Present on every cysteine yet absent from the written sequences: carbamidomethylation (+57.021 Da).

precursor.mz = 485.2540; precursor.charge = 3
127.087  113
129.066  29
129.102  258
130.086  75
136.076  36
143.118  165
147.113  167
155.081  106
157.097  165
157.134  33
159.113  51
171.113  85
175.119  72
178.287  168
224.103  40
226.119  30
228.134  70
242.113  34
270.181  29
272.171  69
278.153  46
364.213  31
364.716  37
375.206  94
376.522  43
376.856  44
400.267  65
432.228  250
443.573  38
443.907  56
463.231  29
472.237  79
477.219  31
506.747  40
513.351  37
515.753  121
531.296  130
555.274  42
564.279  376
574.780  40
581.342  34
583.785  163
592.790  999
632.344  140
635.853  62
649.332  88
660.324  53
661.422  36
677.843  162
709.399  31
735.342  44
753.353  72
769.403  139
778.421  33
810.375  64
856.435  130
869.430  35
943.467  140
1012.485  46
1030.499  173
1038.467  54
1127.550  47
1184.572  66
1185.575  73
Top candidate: VGIGPSSSHTVGPMK
Match confidence: 0.99
Next best: -
Molecular formula: C62H104N18O20S
Mass error: +0.5 ppm
Explained intensity: 77%
Bonds covered: 14 of 14
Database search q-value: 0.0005
Protein: L-serine dehydratase 1 (sdaA, P16095)
Residues: 10-24
Species: Escherichia coli
Measured neutral mass: 1452.740 Da
Labelled peaks: int(GP-CO) at 127.087, a2 at 129.102, y1-NH3 at 130.086, int(GI-CO) at 143.118, y1 at 147.113, int(GP) at 155.081, b2 at 157.097, int(GI) at 171.113, int(GPS-H2O) at 224.103, int(GIG) at 228.134, int(GPS) at 242.113, b3 at 270.181, y2 at 278.153, y3 at 375.206, y4 at 432.228, y9-H2O^2 at 463.231, y9^2 at 472.237, y10-H2O^2 at 506.747, y10^2 at 515.753, y5 at 531.296, y11-H2O^2 at 555.274, y11^2 at 564.279, y12-H2O^2 at 583.785, y12^2 at 592.790, y6 at 632.344, y13^2 at 649.332, y14^2 at 677.843, y7 at 769.403, y8 at 856.435, y9 at 943.467, y10-H2O at 1012.485, y10 at 1030.499, y11 at 1127.550, y12 at 1184.572, y12+i at 1185.575

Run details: Source organism: Escherichia coli. Sample conditions: run type: fraction series; strain: K12; material: affinity pull-down eluate from cell lysate; genotype: SPA-tagged rpoB; treatment: anti-FLAG pull-down, bait RpoB; extract: sulfo-SDA crosslinked tryptic peptides, peptide size exclusion fraction; fraction: SEC fraction 11. The peptides come from proteins digested with trypsin. MS used: Orbitrap Fusion Lumos.